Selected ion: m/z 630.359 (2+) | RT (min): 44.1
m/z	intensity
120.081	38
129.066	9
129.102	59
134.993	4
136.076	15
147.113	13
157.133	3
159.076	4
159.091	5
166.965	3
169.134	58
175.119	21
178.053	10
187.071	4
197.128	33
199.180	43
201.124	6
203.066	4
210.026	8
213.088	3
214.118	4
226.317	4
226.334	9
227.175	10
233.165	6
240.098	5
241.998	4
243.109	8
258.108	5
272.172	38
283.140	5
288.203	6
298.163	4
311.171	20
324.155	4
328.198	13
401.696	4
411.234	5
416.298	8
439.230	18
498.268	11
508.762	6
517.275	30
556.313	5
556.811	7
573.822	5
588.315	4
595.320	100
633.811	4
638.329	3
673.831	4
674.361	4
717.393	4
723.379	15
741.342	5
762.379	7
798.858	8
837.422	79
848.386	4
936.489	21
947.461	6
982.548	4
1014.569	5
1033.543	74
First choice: LIPVNQPPEPR, probability 99%
Elemental formula: C57H94N16O16; Calculated monoisotopic mass: 1258.7034 Da; Order taken from the database: P8-E9
Ions assigned:
595.32	y5
837.42	y7
1033.54	y9
169.13	int(PV-28)
199.18	a2
272.17	y2
197.13	int(PV)
517.28	y9^2+
175.12	y1
936.49	y8
311.17	int(PVN)
439.23	int(PVNQ)
723.38	y6
498.27	y4
227.18	b2
243.11	int(NQ)
508.76	y9-17^2+
573.82	y10^2+
298.16	y5^2+
324.16	int(PPE)
214.12	int(VN)

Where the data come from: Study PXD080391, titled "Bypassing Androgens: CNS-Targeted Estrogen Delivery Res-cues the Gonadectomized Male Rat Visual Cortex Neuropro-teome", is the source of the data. Taxon: Rattus norvegicus. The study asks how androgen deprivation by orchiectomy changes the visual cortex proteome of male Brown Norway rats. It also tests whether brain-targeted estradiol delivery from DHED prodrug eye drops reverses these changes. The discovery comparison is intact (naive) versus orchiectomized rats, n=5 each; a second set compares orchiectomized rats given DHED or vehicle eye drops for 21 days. The sample: strain: Brown Norway; material: visual cortex; treatment: orchiectomy. Protease used: trypsin. MS/MS acquired on Orbitrap Exploris 480.